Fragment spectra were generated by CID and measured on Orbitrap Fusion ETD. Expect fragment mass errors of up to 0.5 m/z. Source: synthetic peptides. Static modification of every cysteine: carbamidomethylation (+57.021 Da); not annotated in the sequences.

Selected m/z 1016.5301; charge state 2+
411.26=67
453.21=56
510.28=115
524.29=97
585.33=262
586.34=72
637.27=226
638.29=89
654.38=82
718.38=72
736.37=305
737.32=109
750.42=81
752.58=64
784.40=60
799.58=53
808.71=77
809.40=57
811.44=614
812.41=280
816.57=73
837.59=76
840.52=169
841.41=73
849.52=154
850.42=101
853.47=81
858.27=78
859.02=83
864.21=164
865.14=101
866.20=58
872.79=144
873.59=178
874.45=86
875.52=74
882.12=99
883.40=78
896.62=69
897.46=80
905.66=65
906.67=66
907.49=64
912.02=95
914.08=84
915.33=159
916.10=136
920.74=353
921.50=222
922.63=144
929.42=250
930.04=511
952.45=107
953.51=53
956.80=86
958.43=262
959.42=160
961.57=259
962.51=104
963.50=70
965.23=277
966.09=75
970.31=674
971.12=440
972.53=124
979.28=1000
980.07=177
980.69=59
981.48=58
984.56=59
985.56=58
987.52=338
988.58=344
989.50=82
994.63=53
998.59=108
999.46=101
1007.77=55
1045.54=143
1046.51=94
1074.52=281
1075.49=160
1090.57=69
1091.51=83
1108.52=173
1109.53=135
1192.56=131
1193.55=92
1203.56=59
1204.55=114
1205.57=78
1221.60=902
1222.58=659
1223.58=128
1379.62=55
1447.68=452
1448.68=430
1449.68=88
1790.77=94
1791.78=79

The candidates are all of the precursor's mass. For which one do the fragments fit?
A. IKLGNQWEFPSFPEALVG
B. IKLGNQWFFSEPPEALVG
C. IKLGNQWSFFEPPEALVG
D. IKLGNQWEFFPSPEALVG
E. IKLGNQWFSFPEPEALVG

Best fit: E
Match counts for b and y ions: 11 for A, 14 for B, 14 for C, 11 for D and 16 for E.

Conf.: confident, 99%
Fragment matches: 585.33 = y6, 586.34 = y6 isotope, 637.27 = b6-NH3, 638.29 = b6-NH3 isotope, 654.38 = b6, 811.44 = y8, 840.52 = b7, 841.41 = b7 isotope, 929.42 = b16 2+, 958.43 = y9, 959.42 = y9 isotope, 979.28 = b17 2+, 987.52 = b8, 1045.54 = y10, 1046.51 = y10 isotope, 1074.52 = b9, 1075.49 = b9 isotope, 1192.56 = y11, 1193.55 = y11 isotope, 1203.56 = b10-H2O, 1204.55 = b10-NH3, 1205.57 = b10-NH3 isotope, 1221.60 = b10, 1222.58 = b10 isotope, 1447.68 = b12, 1448.68 = b12 isotope, 1790.77 = y16, 1791.78 = y16 isotope